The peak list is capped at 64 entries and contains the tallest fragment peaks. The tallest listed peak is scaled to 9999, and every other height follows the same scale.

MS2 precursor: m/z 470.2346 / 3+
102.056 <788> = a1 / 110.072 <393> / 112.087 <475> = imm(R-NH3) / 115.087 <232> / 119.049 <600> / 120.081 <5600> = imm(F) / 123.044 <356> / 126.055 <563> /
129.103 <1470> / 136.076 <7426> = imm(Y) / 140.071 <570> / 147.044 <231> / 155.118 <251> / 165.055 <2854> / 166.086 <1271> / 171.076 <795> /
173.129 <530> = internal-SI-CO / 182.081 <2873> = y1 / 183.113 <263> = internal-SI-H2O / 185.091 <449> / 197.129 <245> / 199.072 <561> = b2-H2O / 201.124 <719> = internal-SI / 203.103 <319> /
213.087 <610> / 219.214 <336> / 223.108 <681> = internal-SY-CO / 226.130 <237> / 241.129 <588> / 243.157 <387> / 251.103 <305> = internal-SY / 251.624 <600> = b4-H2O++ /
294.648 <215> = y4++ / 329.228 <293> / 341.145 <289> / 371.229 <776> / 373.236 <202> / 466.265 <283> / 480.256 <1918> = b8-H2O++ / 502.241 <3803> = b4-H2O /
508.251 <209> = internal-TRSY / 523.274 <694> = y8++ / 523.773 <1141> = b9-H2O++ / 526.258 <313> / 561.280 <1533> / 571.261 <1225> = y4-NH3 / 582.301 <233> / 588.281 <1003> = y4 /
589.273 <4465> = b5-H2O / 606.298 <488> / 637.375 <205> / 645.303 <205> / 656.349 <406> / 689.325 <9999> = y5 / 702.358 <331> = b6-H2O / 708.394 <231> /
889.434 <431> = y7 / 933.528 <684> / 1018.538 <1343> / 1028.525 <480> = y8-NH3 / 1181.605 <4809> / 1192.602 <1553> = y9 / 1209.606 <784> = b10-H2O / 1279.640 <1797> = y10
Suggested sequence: ESFRSITRSYY
Chance of being right: 99%
Alternatives: none
Elemental formula: C63H93N17O20
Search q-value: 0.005
Measured neutral mass: 1407.682 Da

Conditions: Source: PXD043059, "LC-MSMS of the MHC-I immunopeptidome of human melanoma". The material is from Homo sapiens. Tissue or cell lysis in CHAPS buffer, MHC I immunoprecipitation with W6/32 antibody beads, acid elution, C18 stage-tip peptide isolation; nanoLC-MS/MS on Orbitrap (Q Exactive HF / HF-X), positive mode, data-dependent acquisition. Experimental condition: extract: MHC class I immunoprecipitated peptides. Protease digestion: not performed.